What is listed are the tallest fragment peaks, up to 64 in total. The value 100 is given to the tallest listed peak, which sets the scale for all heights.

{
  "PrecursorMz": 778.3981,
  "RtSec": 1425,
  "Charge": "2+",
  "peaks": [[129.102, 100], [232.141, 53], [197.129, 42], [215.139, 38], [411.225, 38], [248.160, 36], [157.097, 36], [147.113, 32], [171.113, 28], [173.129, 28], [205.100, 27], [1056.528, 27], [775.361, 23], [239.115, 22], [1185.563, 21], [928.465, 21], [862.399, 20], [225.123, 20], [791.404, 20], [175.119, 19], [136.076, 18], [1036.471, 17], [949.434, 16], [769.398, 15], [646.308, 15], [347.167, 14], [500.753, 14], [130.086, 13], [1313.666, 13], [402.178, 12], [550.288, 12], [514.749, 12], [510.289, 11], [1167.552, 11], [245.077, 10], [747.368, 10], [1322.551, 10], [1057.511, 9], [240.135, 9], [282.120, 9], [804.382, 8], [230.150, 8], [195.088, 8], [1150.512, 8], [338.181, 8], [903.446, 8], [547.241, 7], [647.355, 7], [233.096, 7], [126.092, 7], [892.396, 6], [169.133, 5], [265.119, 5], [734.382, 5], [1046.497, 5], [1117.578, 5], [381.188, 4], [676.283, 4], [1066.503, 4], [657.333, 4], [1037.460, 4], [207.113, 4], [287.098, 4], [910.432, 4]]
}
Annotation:
129.102	y1-H2O
215.139	a2
411.225	y3
248.160	y2
147.113	y1
1056.528	y10
1185.563	y11
928.465	y8
225.123	b2-H2O
791.404	y7
136.076	imm(Y)
769.398	parent-H2O++
646.308	b12-NH3++
130.086	y1-NH3
1313.666	y12
514.749	b10-H2O++
510.289	y4
1167.552	y11-H2O
747.368	b7-H2O
282.120	HGS internal
230.150	y2-H2O
647.355	y5
734.382	y6
1046.497	b10
381.188	GSHV internal
657.333	y12++
Possible sequences:
1. (ac)-SIKEGAHGSHVYTK: high
Modifications: acetylation on the N-terminus | Calculated mass: 1554.7791 Da | Error: +1.7 ppm | Intensity explained: 49% | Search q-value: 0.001 | Observed mass: 1554.782 Da | Order not fixed by the main ion series: S1-I2, G5-A6

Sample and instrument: Protease for the digest: trypsin. Note that the data were acquired on Q Exactive with HCD fragmentation.